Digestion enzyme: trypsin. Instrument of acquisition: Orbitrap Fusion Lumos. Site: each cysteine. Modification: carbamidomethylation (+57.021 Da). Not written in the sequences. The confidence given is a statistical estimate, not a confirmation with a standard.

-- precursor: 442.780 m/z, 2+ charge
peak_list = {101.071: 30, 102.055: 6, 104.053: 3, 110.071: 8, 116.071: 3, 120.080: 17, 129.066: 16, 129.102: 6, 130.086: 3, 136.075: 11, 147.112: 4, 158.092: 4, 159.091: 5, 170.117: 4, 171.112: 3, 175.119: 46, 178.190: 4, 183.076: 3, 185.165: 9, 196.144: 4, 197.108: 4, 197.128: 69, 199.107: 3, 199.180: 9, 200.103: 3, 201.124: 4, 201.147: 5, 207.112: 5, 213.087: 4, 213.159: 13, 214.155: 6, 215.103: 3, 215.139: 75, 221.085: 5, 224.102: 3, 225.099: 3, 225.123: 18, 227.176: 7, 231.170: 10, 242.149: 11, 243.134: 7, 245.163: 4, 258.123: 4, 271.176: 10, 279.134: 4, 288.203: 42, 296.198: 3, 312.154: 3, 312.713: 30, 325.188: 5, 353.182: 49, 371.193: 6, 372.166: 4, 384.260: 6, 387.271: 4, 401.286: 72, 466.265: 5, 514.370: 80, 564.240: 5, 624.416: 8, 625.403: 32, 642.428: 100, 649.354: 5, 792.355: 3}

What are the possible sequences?
EIQILLR [near certain, 98%]

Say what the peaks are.
175.12 [y1+]; 288.20 [y2+]; 401.29 [y3+]; 514.37 [y4+]; 642.43 [y5+]; 243.13 [b2+]; 371.19 [b3+]; 158.09 [y1-NH3+]; 271.18 [y2-NH3+]; 384.26 [y3-NH3+]; 625.40 [y5-NH3+]; 225.12 [b2-H2O+]; 353.18 [b3-H2O+]; 466.27 [b4-H2O+]; 102.06 [a1+]; 215.14 [a2+]; 199.18 [internal IL-CO]; 214.16 [internal IQ-CO]; 227.18 [internal IL]; 242.15 [internal IQ]; 101.07 [Imm-Q]

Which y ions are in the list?
y1, y2, y3, y4 and y5.

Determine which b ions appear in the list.
b2 and b3.

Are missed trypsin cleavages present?
No missed sites.